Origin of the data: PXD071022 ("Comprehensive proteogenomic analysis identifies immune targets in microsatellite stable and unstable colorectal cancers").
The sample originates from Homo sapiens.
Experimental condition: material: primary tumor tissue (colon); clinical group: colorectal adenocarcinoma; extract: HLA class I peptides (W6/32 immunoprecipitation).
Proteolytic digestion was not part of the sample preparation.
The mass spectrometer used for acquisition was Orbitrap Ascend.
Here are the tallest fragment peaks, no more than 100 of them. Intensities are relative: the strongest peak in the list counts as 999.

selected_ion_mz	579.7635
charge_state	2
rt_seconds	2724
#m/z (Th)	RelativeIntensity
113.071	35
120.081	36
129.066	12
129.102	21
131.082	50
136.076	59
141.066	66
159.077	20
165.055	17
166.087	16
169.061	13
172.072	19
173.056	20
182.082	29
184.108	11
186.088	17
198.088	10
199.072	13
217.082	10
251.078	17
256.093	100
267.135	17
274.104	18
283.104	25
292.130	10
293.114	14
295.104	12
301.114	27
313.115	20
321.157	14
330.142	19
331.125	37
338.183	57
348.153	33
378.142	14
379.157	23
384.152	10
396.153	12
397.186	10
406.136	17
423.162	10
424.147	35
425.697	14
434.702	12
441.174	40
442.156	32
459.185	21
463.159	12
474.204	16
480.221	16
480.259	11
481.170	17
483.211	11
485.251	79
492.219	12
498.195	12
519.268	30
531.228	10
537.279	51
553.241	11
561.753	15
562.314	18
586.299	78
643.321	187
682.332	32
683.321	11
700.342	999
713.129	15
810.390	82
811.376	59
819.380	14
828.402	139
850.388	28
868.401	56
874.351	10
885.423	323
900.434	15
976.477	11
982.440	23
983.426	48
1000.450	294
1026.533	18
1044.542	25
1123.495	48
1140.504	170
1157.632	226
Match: GTDGQGGTFRY 99%
Mods: none; Elemental formula: C49H71N15O18; Mass error: +2.0 ppm; Intensity explained: 72%; Bond coverage: 9 of 10; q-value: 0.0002; Residues whose order the peaks leave open: G1-T2
Explained peaks:
- 120.081: immonium F
- 131.082: a2
- 136.076: immonium Y
- 141.066: b2-H2O
- 159.077: b2
- 173.056: int(DG)
- 182.082: y1
- 186.088: int(GQ)
- 199.072: int(TD-H2O)
- 217.082: int(TD)
- 256.093: b3-H2O
- 274.104: b3
- 301.114: int(DGQ)
- 313.115: b4-H2O
- 321.157: y2-NH3
- 331.125: b4
- 338.183: y2
- 434.702: y8-NH3++
- 441.174: b5-H2O
- 442.156: b5-NH3
- 459.185: b5
- 480.221: b10-H2O++
- 485.251: y3
- 492.219: y9-NH3++
- 498.195: b6-H2O
- 586.299: y4
- 643.321: y5
- 682.332: y6-H2O
- 683.321: y6-NH3
- 700.342: y6
- 810.390: y7-H2O
- 811.376: y7-NH3
- 828.402: y7
- 868.401: y8-NH3
- 885.423: y8
- 982.440: y9-H2O
- 983.426: y9-NH3
- 1000.450: y9